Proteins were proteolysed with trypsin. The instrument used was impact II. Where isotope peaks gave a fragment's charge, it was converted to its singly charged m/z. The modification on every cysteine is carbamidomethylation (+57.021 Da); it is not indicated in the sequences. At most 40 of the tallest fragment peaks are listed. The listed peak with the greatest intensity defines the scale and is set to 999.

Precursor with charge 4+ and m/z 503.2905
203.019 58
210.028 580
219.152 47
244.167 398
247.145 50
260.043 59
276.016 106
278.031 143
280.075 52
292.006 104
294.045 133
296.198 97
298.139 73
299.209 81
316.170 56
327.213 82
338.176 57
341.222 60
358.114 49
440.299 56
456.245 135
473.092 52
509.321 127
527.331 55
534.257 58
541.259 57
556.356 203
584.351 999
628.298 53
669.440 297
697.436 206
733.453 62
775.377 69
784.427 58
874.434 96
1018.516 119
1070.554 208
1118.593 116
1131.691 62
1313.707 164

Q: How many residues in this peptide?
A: 19 amino acid residues.

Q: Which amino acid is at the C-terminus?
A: Lysine (K).

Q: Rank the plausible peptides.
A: RGILSGIPVVFSAEKPDPK (high, 98%)

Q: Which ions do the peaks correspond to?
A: 244.167 y2 | 247.145 int. VF | 296.198 int. PVV | 327.213 b3 | 440.299 b4 | 456.245 y4 | 509.321 b5-H2O | 527.331 b5 | 556.356 a6 | 584.351 b6 | 669.440 a7 | 697.436 b7 | 784.427 y7 | 1018.516 y9 | 1313.707 y12

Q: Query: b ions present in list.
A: b3, b4, b5, b6 and b7.

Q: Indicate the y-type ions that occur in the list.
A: y2, y4, y7, y9 and y12.

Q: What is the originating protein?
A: tRNA threonylcarbamoyladenosine dehydratase 2 (TCD2, P36101), residues 246 to 264.